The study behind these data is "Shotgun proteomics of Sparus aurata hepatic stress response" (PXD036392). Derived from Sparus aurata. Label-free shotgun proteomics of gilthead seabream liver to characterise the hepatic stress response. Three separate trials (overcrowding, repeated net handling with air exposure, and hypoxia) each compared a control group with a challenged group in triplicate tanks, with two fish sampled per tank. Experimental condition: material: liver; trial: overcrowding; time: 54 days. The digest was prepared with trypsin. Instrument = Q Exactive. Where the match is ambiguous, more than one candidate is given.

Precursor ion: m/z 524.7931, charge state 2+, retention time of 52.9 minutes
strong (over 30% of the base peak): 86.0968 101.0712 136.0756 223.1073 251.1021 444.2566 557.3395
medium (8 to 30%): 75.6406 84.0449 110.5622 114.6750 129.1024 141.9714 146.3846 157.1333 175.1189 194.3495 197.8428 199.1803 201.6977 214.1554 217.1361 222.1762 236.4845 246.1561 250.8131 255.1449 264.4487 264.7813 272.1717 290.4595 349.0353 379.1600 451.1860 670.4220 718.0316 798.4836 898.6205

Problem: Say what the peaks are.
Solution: 175.12 -> y1 +R; 272.17 -> y2 +P; 444.26 -> y4 +AT; 557.34 -> y5 +I; 670.42 -> y6 +I; 798.48 -> y7 +Q; 251.10 -> b2 +SY; 379.16 -> b3 +Q; 255.14 -> y2-NH3; 223.11 -> a2; 84.04 -> immonium Q-NH3; 86.10 -> immonium L/I; 101.07 -> immonium Q; 136.08 -> immonium Y

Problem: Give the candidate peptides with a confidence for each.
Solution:
  SYQIIATPR (confidence 99%)

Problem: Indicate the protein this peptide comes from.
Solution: Cytochrome P450, family 2, subfamily Y, polypeptide 3 (LOC115575969, A0A671WT51), residues 514 to 522.

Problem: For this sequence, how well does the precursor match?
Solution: The calculated value is m/z 524.7929, and the resulting error is +0.3 ppm.

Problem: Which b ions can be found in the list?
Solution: b2 and b3.

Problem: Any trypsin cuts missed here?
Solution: None.